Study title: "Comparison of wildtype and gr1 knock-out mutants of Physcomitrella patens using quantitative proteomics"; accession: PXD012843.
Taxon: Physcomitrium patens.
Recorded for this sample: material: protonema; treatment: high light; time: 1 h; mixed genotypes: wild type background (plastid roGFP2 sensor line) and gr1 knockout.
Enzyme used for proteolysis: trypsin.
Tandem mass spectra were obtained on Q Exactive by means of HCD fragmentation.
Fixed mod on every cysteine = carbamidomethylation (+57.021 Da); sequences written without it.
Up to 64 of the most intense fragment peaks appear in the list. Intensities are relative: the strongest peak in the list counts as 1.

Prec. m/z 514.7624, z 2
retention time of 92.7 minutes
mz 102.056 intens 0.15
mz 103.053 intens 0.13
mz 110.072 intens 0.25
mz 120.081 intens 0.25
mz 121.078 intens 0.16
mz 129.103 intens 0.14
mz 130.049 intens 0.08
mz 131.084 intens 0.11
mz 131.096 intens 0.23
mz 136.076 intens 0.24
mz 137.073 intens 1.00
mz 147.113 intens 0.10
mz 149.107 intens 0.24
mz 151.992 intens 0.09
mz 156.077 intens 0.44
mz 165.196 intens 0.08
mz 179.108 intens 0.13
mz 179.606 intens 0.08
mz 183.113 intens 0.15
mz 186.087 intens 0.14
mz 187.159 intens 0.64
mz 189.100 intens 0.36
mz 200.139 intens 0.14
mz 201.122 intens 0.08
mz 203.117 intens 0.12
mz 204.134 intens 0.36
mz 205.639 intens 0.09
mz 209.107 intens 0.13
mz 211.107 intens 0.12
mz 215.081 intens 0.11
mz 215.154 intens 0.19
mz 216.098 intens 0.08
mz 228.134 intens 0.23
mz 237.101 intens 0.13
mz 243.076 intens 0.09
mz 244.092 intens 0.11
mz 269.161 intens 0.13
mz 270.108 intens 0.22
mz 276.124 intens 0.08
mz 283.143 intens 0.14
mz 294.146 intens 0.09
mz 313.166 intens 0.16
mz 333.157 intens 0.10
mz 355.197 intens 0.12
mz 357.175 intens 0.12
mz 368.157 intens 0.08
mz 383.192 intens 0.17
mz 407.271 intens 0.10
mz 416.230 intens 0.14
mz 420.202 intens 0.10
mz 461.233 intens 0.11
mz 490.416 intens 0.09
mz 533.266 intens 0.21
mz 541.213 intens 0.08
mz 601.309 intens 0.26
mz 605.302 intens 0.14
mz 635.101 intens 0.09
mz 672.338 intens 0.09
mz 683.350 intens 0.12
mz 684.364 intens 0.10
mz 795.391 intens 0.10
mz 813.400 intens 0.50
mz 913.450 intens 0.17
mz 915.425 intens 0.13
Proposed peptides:
- INEAGQFLH: 99%
PTMs: none; Formula: C46H69N13O14; Cleavages seen: 7 of 8; Protein match: Zeta-carotene desaturase (LOC112294714, A0A2K1J337); Species: Physcomitrium patens; Measured neutral mass: 1027.510 Da; Cleavage: one end was not made by the enzyme
Identified fragments: 156.08 (y1 +H) | 269.16 (y2 +L) | 416.23 (y3 +F) | 601.31 (y5 +GQ) | 672.34 (y6 +A) | 915.43 (y8 +NE) | 228.13 (b2 +IN) | 357.18 (b3 +E) | 211.11 (b2-NH3) | 200.14 (a2) | 333.16 (internal GQF) | 102.06 (Imm-E) | 110.07 (Imm-H) | 120.08 (Imm-F)